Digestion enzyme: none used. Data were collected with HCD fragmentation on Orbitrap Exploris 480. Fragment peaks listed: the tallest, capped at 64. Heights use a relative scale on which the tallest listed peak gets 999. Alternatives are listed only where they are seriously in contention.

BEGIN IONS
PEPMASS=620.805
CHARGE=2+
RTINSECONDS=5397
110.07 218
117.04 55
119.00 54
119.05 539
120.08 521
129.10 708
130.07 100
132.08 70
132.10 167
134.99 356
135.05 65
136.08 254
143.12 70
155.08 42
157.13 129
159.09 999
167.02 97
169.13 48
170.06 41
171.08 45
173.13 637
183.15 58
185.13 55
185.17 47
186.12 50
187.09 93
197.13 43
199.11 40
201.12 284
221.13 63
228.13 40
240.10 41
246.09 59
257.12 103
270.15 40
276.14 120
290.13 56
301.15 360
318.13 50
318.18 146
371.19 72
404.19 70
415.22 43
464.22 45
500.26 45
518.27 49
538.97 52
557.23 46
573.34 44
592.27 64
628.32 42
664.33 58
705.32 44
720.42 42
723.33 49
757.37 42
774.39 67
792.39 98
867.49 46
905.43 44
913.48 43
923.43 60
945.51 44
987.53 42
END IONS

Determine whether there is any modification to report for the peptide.
No modification to report.

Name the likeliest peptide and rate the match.
SLSTFQQMWI
Probability correct: 99%

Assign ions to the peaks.
132.10 -> y1+, 318.18 -> y2+, 201.12 -> b2+, 664.33 -> b6+, 792.39 -> b7+, 923.43 -> b8+, 270.15 -> b3-H2O+, 371.19 -> b4-H2O+, 518.27 -> b5-H2O+, 774.39 -> b7-H2O+, 905.43 -> b8-H2O+, 173.13 -> a2+, 404.19 -> internal FQQ, 120.08 -> imm(F), 159.09 -> imm(W)

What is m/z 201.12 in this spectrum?
m/z 201.12 is identified as b2+, representing the first 2 residues (SL), charge 1+.

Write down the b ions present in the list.
b2, b6, b7 and b8.

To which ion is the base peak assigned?
Ion: imm(W). m/z: 159.09. Corresponds to the immonium ion of tryptophan.